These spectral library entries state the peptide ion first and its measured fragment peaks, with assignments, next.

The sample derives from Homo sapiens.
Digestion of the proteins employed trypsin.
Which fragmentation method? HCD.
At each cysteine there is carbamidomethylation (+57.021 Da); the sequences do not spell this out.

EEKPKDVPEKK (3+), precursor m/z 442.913
110.071|7%, 112.050|4%, 112.087|4%, 129.102|100% = y1-H2O+, 130.086|13% = y1-NH3+, 146.081|11%, 147.113|17% = y1+, 175.119|18%
187.108|8%, 199.108|6%, 213.087|5%, 226.155|20%, 227.103|15%, 231.097|7% = a2+, 240.134|16%, 241.082|5% = b2-H2O+
242.150|4% = y4-H2O++, 244.166|5%, 246.156|5%, 251.155|23% = y4++, 254.161|5%, 257.197|7% = y2-H2O+, 258.145|5%, 269.652|5%
275.208|24% = y2+, 297.121|4%, 307.169|4%, 332.192|4%, 341.181|6% = PKD internal, 343.209|15%, 346.174|9%, 355.179|24% = b6-H2O++
355.197|13% = EKP internal, 373.208|7%, 386.213|4%, 386.239|5% = y3-H2O+, 390.716|28%, 404.251|8% = y3+, 404.713|9% = b7-H2O++, 410.885|4%
411.219|4%, 412.255|6%, 434.251|7%, 436.914|6% = parent-H2O+++, 440.250|6% = PKDV internal, 466.227|5% = b4-H2O+, 470.775|8% = y8++, 483.255|4%
483.292|5% = y4-H2O+, 501.303|62% = y4+, 516.276|7%, 534.824|4% = y9++, 568.345|4%, 579.262|4%, 594.323|4% = b5-H2O+, 600.371|6% = y5+
610.355|4%, 613.331|19%, 691.341|10%, 709.352|19% = b6-H2O+, 710.388|10%, 715.399|6% = y6+, 755.392|4%, 808.419|6% = b7-H2O+
ID confidence: 0.99